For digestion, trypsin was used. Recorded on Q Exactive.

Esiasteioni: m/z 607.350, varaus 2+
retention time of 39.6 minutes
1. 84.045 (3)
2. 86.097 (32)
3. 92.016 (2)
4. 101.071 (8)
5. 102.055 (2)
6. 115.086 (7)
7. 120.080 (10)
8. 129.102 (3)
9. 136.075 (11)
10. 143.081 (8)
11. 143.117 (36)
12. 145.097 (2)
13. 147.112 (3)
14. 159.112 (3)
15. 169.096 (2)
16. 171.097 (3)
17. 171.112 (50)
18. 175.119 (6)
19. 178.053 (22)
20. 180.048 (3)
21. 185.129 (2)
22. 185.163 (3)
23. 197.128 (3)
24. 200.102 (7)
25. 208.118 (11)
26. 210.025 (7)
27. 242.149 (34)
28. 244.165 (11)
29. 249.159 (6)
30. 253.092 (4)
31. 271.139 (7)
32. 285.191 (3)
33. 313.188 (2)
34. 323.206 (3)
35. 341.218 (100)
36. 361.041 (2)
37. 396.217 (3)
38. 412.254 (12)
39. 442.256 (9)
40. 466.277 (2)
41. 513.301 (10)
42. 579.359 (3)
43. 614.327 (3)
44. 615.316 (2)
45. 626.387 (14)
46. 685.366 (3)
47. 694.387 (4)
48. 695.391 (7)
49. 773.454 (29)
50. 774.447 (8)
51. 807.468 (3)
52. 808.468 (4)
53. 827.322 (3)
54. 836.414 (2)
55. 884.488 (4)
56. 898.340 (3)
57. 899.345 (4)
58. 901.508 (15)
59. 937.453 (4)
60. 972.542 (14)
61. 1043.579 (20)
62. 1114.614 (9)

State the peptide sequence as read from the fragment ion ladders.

The precursor ion (m/z 607.350, charge 2+) has a neutral mass of 1212.685 Da.

Stepping through the y ions from the C-terminus, beginning from water plus a proton (19.018):
y1 147.112: +128.094 = K
y2 244.165: +97.053 = P
y3 341.218: +97.053 = P
y4 412.254: +71.036 = A
y5 513.301: +101.047 = T
y6 626.387: +113.086 = L/I
y7 773.454: +147.067 = F
y8 901.508: +128.054 = Q
y9 972.542: +71.034 = A
y10 1043.579: +71.037 = A
y11 1114.614: +71.035 = A
What is left from the last y ion to MH+: 99.08 = V

b series from the N-terminal end, starting value H+ (1.007):
b2 171.112: +170.105 = tentatively A + V, or G + L/I, order unknown
b3 242.149: +71.037 = A
b4 313.188: +71.039 = A

So the match is VAAAQFLTAPPK, and its mass works out to 1212.687 Da. The mass differences alone cannot distinguish L from I.

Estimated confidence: 99%
Assignments:
- 84.045: Q-NH3 immonium
- 86.097: L/I immonium
- 101.071: Q immonium
- 115.086: int AA-CO
- 120.080: F immonium
- 129.102: y_1-H2O
- 143.081: int AA
- 143.117: a_2
- 147.112: y_1
- 169.096: int AP
- 171.112: b_2
- 200.102: int AQ
- 242.149: b_3
- 244.165: y_2
- 271.139: int AAQ
- 285.191: a_4
- 313.188: b_4
- 323.206: y_3-H2O
- 341.218: y_3
- 412.254: y_4
- 442.256: y_8-H2O++
- 513.301: y_5
- 626.387: y_6
- 773.454: y_7
- 884.488: y_8-NH3
- 901.508: y_8
- 972.542: y_9
- 1043.579: y_10
- 1114.614: y_11
Probably co-isolated: DHTAGTDEALLDIYRK/3 at m/z 606.64, with b_2 253.092, y_3 466.277, y_4 579.359, y_5 694.387, y_6 807.468